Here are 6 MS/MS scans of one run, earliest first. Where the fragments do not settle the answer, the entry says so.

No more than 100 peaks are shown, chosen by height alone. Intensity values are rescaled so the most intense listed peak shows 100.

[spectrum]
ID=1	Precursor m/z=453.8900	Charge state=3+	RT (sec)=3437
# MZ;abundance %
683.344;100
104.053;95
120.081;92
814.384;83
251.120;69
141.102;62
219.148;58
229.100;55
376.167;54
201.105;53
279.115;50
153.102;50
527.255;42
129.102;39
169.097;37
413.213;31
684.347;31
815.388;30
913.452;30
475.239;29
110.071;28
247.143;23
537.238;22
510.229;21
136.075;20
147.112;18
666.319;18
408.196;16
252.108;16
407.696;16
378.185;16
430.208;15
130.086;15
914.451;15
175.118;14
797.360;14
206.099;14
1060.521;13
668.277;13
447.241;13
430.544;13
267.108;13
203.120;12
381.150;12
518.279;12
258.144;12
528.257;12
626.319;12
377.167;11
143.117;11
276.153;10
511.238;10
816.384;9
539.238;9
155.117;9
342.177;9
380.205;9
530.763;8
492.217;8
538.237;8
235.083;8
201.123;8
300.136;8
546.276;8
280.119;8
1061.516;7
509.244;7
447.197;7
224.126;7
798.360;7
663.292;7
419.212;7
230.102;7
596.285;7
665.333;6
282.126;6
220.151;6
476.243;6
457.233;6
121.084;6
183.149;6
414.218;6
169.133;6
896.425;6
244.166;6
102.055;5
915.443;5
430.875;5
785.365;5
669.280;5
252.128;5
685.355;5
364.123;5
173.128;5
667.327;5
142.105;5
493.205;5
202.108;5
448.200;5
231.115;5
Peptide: APMFVMGVNHEK
P(correct): 0.99
Could also be: -
Chemical formula: C60H94N16O16S2; Theoretical neutral mass: 1358.6475 Da; Share of listed intensity explained: 84%; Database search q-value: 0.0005; Protein: Glyceraldehyde-3-phosphate dehydrogenase (GAPDH, P04406); Location: 128-139
Fragment annotation: imm. E at 102.055, imm. M at 104.053, imm. H at 110.071, imm. F at 120.081, imm. F 13C at 121.084, y1-H2O+ at 129.102, y1-NH3+ at 130.086, a2+ at 141.102, a2+ 13C at 142.105, y1+ at 147.112, b2+ at 169.097, int PM-CO at 201.105, int PM-CO 13C at 202.108, int VM-CO at 203.120, int FV-CO at 219.148, int FV-CO 13C at 220.151, int PM at 229.100, int PM 13C at 230.102, int VM at 231.115, int FV at 247.143, int MF-CO at 251.120, int NH at 252.108, y2-H2O+ at 258.144, int HE at 267.108, y2+ at 276.153, int MF at 279.115, int MF 13C at 280.119, b3-H2O+ at 282.126, b3+ at 300.136, y6++ at 342.177, int PMF at 376.167, int PMF 13C at 377.167, int MFV at 378.185, int NHE at 381.150, y7++ at 407.696, int GVNH at 408.196, y3+ at 413.213, y3+ 13C at 414.218, y11+++ at 430.208, y11+++ 13C at 430.544, y11+++ 13C2 at 430.875, y8++ at 457.233, int PMFV at 475.239, int PMFV 13C at 476.243, y4-H2O+ at 509.244, y4-NH3+ at 510.229, a5+ at 518.279, y4+ at 527.255, y4+ 13C at 528.257, y9++ at 530.763, b5+ at 546.276, y10++ at 596.285, y5+ at 626.319, y6-H2O+ at 665.333, y6-NH3+ at 666.319, y6-NH3+ 13C at 667.327, y6+ at 683.344, y6+ 13C at 684.347, y6+ 13C2 at 685.355, y7-NH3+ at 797.360, y7-NH3+ 13C at 798.360, y7+ at 814.384, y7+ 13C at 815.388, y7+ 13C2 at 816.384, y8-NH3+ at 896.425, y8+ at 913.452, y8+ 13C at 914.451, y9+ at 1060.521, y9+ 13C at 1061.516

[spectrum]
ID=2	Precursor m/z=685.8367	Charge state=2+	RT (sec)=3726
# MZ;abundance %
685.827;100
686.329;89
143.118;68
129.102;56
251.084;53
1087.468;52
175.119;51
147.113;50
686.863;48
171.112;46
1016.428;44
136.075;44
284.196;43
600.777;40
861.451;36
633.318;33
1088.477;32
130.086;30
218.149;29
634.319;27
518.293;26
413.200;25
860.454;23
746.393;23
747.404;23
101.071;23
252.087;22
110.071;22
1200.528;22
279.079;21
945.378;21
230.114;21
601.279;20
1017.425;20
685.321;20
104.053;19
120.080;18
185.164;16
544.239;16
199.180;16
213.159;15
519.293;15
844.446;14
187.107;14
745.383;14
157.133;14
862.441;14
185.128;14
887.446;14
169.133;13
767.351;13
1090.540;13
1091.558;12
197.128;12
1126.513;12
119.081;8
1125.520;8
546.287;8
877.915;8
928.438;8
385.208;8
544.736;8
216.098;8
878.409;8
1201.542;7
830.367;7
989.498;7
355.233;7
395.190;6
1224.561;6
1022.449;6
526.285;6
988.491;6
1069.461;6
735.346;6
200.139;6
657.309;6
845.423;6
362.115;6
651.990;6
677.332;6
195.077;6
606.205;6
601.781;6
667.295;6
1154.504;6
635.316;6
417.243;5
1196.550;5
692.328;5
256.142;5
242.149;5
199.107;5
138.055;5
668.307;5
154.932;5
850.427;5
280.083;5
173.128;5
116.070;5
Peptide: GILAADESVGSMAK + a sodium ion in place of a proton (+21.982 Da) (site open)
P(correct): 0.90
Could also be: -
Protein: Fructose-bisphosphate aldolase C (ALDOC, P09972); Location: 29-42
Fragment annotation: imm. M at 104.053, y1-H2O+ at 129.102, y1-NH3+ at 130.086, a2+ at 143.118, y1+ at 147.113, b2+ at 171.112, y2-H2O+ at 200.139, y2+ at 218.149, b3+ at 284.196, b4+ at 355.233, y11++ at 544.239, y11++ 13C at 544.736, y12++ at 600.777, y12++ 13C at 601.279, y12++ 13C2 at 601.781, prec++ at 685.827, prec++ 13C at 686.329, b7+ at 692.328, y10+ at 1016.428, y10+ 13C at 1017.425, y11-H2O+ at 1069.461, y11+ at 1087.468, y11+ 13C at 1088.477, a13+ at 1196.550, b13+ at 1224.561

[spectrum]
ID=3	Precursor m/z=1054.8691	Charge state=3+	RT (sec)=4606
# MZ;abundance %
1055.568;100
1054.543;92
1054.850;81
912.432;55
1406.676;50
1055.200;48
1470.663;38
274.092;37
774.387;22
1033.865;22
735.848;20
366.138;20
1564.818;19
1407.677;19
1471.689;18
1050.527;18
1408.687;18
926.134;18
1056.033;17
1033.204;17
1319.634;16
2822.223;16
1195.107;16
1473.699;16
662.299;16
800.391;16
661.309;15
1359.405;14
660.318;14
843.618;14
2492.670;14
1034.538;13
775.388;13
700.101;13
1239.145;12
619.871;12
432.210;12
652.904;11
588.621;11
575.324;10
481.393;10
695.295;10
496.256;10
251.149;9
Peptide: ALSDHHIYLEGTLLKPNM(ox)VTPGHAC(pam)TQK at M+1
P(correct): 0.55
Could also be: something else (confidence 0.45)
Fragment annotation: b12-H2O++ at 660.318, b6+ at 661.309, y13++ at 735.848, b7+ at 774.387, b7+ 13C at 775.388, y8+ at 912.432, prec-CH4SO+++ at 1033.204, b9+ at 1050.527, b12-H2O+ at 1319.634, y13-CH4SO+ at 1406.676, y13-CH4SO+ 13C at 1407.677, y13-CH4SO+ 13C2 at 1408.687, y13+ at 1470.663

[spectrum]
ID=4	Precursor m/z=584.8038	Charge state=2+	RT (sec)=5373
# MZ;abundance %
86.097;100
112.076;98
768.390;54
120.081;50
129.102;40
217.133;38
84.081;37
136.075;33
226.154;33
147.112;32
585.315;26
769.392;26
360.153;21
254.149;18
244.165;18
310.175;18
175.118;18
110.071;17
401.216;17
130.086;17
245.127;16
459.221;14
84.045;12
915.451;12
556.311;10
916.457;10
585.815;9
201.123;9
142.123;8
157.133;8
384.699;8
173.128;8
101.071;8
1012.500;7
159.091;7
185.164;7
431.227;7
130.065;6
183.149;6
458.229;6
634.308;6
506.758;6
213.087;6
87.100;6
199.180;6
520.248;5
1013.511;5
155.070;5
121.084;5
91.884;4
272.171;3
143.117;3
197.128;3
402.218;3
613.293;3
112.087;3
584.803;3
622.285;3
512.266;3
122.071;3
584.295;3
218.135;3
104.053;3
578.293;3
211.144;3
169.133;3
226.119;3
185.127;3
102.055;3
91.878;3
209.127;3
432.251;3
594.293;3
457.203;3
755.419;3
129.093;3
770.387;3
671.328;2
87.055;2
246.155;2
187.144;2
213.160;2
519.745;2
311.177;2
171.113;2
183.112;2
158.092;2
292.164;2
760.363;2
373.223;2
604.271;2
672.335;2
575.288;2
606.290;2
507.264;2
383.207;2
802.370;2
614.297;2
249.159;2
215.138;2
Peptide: K(fo)PFPDFVYK
P(correct): 0.90
Could also be: -
Chemical formula: C59H81N11O14; Theoretical neutral mass: 1167.5964 Da; Share of listed intensity explained: 48%; Protein: Dihydropyrimidinase-related protein 2 (DPYSL2, Q16555); Location: 472-480
Fragment annotation: imm. K-NH3 at 84.081, imm. F at 120.081, imm. F 13C at 121.084, a1+ at 129.102, y1-NH3+ at 130.086, imm. Y at 136.075, y1+ at 147.112, a2+ at 226.154, b2+ at 254.149, y2-H2O+ at 292.164, y2+ at 310.175, y2+ 13C at 311.177, int FPD at 360.153, a3+ at 373.223, b3-H2O+ at 383.207, y6++ at 384.699, b3+ at 401.216, b3+ 13C at 402.218, int PFPD at 457.203, y7++ at 458.229, int PDFV at 459.221, y8++ at 506.758, y8++ 13C at 507.264, y4+ at 556.311, prec++ at 584.803, int PFPDF at 604.271, b5+ at 613.293, b5+ 13C at 614.297, int PDFVY at 622.285, b6+ at 760.363, y6+ at 768.390, y6+ 13C at 769.392, y7+ at 915.451, y7+ 13C at 916.457, y8+ at 1012.500, y8+ 13C at 1013.511

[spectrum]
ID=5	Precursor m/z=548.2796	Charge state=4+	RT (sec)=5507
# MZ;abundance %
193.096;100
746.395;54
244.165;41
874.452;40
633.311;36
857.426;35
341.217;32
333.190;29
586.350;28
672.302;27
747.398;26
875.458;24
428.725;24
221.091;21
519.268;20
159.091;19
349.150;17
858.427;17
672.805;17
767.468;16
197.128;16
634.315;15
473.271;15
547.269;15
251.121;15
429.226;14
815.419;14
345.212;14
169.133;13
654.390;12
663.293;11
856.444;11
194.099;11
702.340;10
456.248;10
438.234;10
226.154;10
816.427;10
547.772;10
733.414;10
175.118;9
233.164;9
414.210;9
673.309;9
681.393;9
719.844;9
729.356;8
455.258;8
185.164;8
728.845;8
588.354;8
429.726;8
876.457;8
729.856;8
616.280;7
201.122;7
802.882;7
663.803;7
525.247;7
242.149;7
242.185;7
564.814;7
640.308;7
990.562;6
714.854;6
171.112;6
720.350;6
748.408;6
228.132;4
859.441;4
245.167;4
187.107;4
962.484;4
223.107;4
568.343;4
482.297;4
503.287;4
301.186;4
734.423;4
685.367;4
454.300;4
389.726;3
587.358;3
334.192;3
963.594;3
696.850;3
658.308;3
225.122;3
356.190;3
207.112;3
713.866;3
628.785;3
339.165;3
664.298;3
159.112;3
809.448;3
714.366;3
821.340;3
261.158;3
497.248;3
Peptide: LKGEM(ox)MDLQHGSLFLQTPK at M+1
P(correct): 0.85
Could also be: something else (confidence 0.15)
Chemical formula: C96H157N25O29S2; Theoretical neutral mass: 2188.1020 Da; Share of listed intensity explained: 22%; Protein: L-lactate dehydrogenase B chain (LDHB, P07195); Location: 59-77
Fragment annotation: y2-H2O+ at 226.154, y4-H2O++ at 228.132, b2+ at 242.185, y2+ at 244.165, y2+ 13C at 245.167, y3+ at 345.212, y4-H2O+ at 455.258, y4-NH3+ at 456.248, y4+ at 473.271, y5-H2O+ at 568.343, y5+ at 586.350, y5+ 13C at 587.358, b11++ at 628.785, b12-H2O++ at 663.293, b12-NH3++ at 663.803, b12++ at 672.302, b12++ 13C at 672.805, b12++ 13C2 at 673.309, b13-H2O++ at 719.844, b13-H2O++ 13C at 720.350, b13++ at 728.845, y6+ at 733.414, y6+ 13C at 734.423, b7+ at 821.340, y9+ at 990.562

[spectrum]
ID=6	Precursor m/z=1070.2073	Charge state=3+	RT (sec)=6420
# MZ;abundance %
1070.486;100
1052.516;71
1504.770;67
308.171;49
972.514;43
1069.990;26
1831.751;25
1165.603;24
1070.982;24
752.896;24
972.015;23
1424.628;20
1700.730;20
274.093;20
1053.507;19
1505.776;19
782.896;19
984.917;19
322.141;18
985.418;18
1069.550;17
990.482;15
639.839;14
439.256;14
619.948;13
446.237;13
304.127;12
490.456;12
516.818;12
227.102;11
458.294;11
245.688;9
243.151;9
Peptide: no peptide assigned

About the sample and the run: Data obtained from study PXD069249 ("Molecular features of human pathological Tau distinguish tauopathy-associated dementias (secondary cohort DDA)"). Sample species: Homo sapiens. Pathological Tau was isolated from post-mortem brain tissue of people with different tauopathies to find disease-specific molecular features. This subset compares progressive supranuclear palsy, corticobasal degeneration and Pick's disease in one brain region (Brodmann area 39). Conditions of this sample: material: brain tissue, Brodmann area 39; extract: sarkosyl-insoluble fraction; clinical group: progressive supranuclear palsy. Peptides were generated by digestion with trypsin. The measurements used Q Exactive HF as the mass spectrometer and HCD for fragmentation.